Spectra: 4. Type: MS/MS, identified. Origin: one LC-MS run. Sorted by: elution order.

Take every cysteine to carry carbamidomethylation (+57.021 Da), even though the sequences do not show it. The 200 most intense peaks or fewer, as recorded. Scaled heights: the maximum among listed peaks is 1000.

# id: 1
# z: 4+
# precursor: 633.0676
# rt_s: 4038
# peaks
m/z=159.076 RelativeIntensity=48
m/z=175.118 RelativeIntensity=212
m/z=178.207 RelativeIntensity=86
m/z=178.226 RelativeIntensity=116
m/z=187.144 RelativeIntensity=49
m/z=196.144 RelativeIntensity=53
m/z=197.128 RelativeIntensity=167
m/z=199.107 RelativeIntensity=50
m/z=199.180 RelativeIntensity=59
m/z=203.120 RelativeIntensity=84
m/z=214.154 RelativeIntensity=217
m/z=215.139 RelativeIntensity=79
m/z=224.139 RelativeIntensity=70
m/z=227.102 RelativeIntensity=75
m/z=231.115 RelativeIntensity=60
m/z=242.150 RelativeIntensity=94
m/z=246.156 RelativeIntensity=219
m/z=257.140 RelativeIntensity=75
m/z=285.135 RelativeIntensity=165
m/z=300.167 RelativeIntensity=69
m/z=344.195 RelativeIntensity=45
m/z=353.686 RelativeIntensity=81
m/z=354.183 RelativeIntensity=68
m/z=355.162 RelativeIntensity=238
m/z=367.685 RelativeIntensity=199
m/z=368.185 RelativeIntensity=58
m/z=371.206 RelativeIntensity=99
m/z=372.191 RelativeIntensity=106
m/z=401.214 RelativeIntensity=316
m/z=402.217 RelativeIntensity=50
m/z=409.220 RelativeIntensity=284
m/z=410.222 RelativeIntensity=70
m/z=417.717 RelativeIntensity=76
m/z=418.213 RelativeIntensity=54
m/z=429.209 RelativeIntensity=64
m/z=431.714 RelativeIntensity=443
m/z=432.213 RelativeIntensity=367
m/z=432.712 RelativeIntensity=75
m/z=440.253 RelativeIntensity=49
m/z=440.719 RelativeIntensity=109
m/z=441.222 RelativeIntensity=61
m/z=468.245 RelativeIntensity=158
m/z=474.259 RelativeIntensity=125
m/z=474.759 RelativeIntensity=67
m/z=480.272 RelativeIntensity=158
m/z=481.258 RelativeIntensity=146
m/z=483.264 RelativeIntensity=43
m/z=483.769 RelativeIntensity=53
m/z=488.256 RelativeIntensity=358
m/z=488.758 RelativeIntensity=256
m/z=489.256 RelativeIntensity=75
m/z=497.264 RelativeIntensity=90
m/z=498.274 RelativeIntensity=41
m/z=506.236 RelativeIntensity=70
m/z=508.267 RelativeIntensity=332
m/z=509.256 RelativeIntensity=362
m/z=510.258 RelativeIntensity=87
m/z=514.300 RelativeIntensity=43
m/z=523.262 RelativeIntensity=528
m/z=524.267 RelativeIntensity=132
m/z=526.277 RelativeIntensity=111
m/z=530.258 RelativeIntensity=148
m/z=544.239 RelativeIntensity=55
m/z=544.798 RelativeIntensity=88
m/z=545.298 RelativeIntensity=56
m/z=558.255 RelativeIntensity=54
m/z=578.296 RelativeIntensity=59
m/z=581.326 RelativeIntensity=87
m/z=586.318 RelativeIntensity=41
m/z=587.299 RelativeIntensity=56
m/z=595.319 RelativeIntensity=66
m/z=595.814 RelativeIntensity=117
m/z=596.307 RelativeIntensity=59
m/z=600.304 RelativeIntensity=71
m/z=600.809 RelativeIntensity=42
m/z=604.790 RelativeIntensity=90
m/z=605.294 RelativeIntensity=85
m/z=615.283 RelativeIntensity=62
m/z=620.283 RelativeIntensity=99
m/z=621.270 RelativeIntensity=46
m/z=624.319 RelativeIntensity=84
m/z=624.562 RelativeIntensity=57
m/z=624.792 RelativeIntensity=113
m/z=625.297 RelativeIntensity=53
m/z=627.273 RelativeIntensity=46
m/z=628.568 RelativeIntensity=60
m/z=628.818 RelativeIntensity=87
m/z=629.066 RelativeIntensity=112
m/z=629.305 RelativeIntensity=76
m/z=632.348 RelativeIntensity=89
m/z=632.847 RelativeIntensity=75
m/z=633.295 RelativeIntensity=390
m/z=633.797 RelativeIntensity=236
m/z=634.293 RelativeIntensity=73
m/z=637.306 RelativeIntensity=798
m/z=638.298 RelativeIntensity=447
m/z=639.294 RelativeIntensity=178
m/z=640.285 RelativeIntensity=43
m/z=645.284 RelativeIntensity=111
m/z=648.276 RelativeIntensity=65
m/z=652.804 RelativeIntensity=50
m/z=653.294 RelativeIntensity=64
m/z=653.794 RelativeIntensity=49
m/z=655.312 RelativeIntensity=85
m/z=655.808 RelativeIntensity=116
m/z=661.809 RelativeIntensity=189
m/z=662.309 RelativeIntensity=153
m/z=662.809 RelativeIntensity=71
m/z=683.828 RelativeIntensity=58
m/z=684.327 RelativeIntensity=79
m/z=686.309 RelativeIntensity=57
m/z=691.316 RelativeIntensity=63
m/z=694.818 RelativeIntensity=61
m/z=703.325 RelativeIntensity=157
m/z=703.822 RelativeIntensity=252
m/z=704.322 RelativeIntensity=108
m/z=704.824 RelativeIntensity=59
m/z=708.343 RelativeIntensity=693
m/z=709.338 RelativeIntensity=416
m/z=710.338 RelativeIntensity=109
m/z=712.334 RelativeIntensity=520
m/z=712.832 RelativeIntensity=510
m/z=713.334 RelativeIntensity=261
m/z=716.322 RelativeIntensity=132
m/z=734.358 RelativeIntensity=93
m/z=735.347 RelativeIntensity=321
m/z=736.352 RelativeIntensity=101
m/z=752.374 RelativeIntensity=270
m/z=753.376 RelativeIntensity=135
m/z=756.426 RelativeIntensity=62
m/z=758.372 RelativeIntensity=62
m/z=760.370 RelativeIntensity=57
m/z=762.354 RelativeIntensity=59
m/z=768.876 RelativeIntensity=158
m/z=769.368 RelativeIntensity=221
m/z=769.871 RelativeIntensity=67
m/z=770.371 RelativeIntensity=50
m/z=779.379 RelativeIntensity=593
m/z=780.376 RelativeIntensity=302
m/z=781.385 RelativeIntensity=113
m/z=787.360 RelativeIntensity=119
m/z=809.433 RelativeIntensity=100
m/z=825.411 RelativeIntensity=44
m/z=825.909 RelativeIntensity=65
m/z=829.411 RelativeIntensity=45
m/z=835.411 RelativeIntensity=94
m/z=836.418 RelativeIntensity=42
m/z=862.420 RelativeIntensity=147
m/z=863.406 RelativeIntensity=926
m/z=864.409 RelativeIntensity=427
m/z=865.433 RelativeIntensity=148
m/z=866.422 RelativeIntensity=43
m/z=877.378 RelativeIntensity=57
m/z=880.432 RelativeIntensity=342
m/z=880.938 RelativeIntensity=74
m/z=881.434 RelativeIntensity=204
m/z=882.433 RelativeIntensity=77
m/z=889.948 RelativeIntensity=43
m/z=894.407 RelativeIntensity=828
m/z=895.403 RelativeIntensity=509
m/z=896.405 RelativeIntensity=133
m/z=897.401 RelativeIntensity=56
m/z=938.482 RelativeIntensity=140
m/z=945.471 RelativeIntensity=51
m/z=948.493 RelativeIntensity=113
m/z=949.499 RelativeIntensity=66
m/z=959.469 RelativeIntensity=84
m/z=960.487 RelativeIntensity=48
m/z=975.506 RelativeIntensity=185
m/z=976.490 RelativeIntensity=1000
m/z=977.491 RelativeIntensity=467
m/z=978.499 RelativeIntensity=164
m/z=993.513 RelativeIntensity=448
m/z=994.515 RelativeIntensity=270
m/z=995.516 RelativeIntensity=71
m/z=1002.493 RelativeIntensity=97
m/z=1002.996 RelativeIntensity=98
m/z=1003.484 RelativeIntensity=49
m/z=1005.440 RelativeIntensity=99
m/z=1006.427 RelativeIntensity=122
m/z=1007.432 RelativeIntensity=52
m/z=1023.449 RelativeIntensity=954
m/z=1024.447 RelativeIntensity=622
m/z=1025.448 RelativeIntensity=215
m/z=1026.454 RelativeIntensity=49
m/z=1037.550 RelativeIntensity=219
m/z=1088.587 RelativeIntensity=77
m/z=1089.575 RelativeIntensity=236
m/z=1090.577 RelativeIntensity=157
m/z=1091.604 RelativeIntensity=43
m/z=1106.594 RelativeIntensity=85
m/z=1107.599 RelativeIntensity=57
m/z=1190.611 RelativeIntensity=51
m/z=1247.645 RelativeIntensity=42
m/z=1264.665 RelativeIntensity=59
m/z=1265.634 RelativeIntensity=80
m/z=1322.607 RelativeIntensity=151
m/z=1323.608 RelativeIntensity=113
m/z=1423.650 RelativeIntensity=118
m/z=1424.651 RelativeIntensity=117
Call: QLFHPEQLITGK(gg)EDAANNYAR
Confidence in the match: 0.99
Explained peaks:
159.076	TG internal
175.118	y1
187.144	IT-CO internal
197.128	IT-H2O internal
199.107	PE-CO internal
214.154	a2
215.139	IT internal
224.139	b2-H2O
227.102	PE internal
242.150	b2
246.156	y2
257.140	FH-CO internal
285.135	FH internal
300.167	GK(gg) internal
355.162	PEQ internal
367.685	b6-H2O^2
368.185	b6-H2O^2+i
371.206	b3-H2O
372.191	b3-NH3
401.214	TGK(gg) internal
402.217	TGK(gg) internal+i
409.220	y3
410.222	y3+i
429.209	GK(gg)E internal
431.714	b7-H2O^2
432.213	b7-H2O^2+i
432.712	b7-H2O^2+2i
440.719	b7^2
441.222	b7^2+i
468.245	PEQL internal
488.256	b8-H2O^2
488.758	b8-H2O^2+i
489.256	b8-H2O^2+2i
497.264	b8^2
506.236	y4-NH3
508.267	b4-H2O
509.256	b4-NH3
510.258	b4-NH3+i
514.300	ITGK(gg) internal
523.262	y4
524.267	y4+i
526.277	b4
530.258	TGK(gg)E internal
544.239	GK(gg)ED internal
544.798	b9-H2O^2
545.298	b9-H2O^2+i
558.255	K(gg)EDA internal
581.326	PEQLI internal
595.319	b10-H2O^2
595.814	b10-NH3^2
620.283	y5-NH3
624.319	b11-NH3^2
628.568	prec-H2O^4
628.818	prec-H2O^4+i
629.066	prec-H2O^4+2i
637.306	y5
652.804	y11-H2O^2
653.294	y11-NH3^2
653.794	y11-NH3^2+i
661.809	y11^2
662.309	y11^2+i
662.809	y11^2+2i
691.316	y6-NH3
703.325	y12-H2O^2
703.822	y12-NH3^2
704.322	y12-NH3^2+i
704.824	y12-NH3^2+2i
708.343	y6
712.334	y12^2
712.832	y12^2+i
713.334	y12^2+2i
734.358	b6-H2O
735.347	b6-NH3
736.352	b6-NH3+i
752.374	b6
753.376	b6+i
762.354	y7-NH3
768.876	y13^2
779.379	y7
780.376	y7+i
781.385	y7+2i
825.411	y14^2
825.909	y14^2+i
862.420	b7-H2O
863.406	b7-NH3
864.409	b7-NH3+i
877.378	y8-NH3
880.432	b7
881.434	b7+i
882.433	b7+2i
894.407	y8
895.403	y8+i
896.405	y8+2i
897.401	y8+3i
975.506	b8-H2O
976.490	b8-NH3
977.491	b8-NH3+i
978.499	b8-NH3+2i
993.513	b8
994.515	b8+i
995.516	b8+2i
1002.493	y17^2
1002.996	y17^2+i
1005.440	y9-H2O
1006.427	y9-NH3
1007.432	y9-NH3+i
1023.449	y9
1024.447	y9+i
1025.448	y9+2i
1026.454	y9+3i
1088.587	b9-H2O
1089.575	b9-NH3
1090.577	b9-NH3+i
1106.594	b9
1107.599	b9+i
1190.611	b10-NH3
1247.645	b11-NH3
1264.665	b11
1322.607	y11
1323.608	y11+i
1423.650	y12
1424.651	y12+i

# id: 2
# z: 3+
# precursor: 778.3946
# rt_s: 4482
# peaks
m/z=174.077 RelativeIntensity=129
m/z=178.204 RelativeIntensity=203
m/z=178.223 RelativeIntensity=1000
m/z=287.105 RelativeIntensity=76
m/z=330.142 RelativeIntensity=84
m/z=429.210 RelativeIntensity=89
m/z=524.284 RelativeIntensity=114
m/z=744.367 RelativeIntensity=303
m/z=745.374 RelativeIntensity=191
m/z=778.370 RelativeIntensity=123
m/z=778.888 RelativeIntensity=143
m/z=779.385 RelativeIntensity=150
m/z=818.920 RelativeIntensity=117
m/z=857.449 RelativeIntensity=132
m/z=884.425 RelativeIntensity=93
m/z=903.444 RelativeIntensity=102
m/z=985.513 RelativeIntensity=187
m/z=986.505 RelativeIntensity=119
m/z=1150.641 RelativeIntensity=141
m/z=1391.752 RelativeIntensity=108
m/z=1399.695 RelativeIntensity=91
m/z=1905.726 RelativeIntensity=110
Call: VSNQVAVNMYK(gg)QLGYSVYR
Confidence in the match: 0.90
Explained peaks:
330.142	SNQ internal
429.210	b4
524.284	y4
744.367	y6
745.374	y18^3
857.449	y7
903.444	y14^2
985.513	y8

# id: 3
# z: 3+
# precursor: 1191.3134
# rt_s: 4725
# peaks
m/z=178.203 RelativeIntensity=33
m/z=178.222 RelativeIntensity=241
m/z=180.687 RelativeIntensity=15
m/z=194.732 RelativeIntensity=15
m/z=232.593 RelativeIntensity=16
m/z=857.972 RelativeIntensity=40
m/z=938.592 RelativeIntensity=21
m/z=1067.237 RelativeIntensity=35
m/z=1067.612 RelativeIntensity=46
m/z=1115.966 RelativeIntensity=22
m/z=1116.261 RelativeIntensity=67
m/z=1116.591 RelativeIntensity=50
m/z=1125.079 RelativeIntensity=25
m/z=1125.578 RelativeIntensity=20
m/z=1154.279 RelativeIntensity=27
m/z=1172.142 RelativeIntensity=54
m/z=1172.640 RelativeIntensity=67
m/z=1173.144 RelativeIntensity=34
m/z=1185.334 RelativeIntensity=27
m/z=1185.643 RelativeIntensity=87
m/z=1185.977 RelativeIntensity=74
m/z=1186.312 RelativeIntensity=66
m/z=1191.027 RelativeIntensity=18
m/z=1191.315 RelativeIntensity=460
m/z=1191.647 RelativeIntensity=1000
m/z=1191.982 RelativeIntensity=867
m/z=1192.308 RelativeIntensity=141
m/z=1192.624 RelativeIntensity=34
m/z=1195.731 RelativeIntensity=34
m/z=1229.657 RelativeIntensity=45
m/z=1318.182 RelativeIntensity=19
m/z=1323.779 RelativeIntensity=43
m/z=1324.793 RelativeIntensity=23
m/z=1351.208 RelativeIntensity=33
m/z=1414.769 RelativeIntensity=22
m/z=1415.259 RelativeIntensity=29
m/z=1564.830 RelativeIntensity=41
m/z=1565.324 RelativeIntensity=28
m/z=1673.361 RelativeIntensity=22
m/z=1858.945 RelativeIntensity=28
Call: LIFAGK(gg)QLEDGRTLSDYNIQKESTLHLVLR
Confidence in the match: 0.90
Explained peaks:
938.592	y8
1067.612	y9
1125.079	b19^2
1125.578	b19^2+i
1172.142	y20^2
1172.640	y20^2+i
1173.144	y20^2+2i
1185.334	prec-H2O^3
1185.643	prec-NH3^3
1185.977	prec-NH3^3+i
1186.312	prec-NH3^3+2i
1191.315	prec^3
1191.647	prec^3+i
1191.982	prec^3+2i
1192.308	prec^3+3i
1195.731	y10
1229.657	b10
1323.779	y11
1324.793	y11+i
1414.769	y24^2
1415.259	y24^2+i
1673.361	y28^2
1858.945	b16

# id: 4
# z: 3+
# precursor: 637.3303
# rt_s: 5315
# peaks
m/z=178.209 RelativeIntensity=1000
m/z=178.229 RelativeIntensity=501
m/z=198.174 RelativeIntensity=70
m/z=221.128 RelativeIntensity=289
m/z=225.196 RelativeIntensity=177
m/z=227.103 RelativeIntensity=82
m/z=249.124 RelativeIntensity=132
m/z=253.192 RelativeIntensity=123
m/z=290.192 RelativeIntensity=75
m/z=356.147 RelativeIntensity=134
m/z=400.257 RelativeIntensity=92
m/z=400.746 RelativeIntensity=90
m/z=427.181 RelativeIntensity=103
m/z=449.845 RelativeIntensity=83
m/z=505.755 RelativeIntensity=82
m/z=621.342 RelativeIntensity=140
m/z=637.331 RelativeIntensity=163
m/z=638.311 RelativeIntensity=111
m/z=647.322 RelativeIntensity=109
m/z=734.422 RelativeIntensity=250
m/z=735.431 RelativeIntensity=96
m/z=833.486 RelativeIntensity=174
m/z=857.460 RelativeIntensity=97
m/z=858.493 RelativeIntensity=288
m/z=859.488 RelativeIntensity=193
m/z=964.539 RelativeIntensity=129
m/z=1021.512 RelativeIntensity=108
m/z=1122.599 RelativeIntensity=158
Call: TFAPEEISAMVLTK(gg)MK
Confidence in the match: 0.85
Explained peaks:
221.128	a2
249.124	b2
356.147	PEE internal
427.181	APEE internal
621.342	y4
637.331	prec^3
734.422	y5
735.431	y5+i
833.486	y6
964.539	y7
1122.599	y9

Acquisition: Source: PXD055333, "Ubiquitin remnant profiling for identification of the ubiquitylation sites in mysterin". The sample was obtained from Homo sapiens. Conditions of this sample: strain: HEK293T; material: cells; genotype: mysterin RZ finger mutant (H4509A) overexpression; extract: K-ε-GG ubiquitin remnant peptide enrichment. The peptides result from digestion with trypsin. Setup: Orbitrap Fusion Lumos, HCD.